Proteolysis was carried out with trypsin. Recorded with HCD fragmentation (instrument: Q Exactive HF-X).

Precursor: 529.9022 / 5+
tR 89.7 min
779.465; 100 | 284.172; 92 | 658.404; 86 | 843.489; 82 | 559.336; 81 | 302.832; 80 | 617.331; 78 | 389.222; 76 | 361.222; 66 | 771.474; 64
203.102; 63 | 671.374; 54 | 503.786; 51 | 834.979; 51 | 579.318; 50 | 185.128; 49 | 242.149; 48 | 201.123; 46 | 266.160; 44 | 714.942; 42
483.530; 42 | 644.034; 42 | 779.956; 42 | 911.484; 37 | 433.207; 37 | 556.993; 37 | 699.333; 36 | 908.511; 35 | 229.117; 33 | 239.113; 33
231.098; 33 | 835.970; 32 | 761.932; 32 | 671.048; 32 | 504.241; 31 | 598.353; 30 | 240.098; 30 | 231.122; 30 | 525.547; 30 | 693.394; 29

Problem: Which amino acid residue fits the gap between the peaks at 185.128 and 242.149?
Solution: For a gap of 57.021, the match is glycine (G), with residue mass 57.021.

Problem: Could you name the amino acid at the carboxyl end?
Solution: K, that is, lysine.

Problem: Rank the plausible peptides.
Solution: LAGFLDLTEQEFRIQLLVFKHK
How sure: 0.99

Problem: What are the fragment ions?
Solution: b2 = 185.128, LD-CO internal = 201.123, TE-CO internal = 203.102, LD internal = 229.117, TE internal = 231.098, b3 = 242.149, y2-H2O = 266.160, y2 = 284.172, a4 = 361.222, b4 = 389.222, GFLD internal = 433.207, y4 = 559.336, b6 = 617.331, y5 = 658.404, y11²⁺ = 714.942, y6 = 771.474, y12²⁺ = 779.465, y13-NH3²⁺ = 834.979, y13²⁺ = 843.489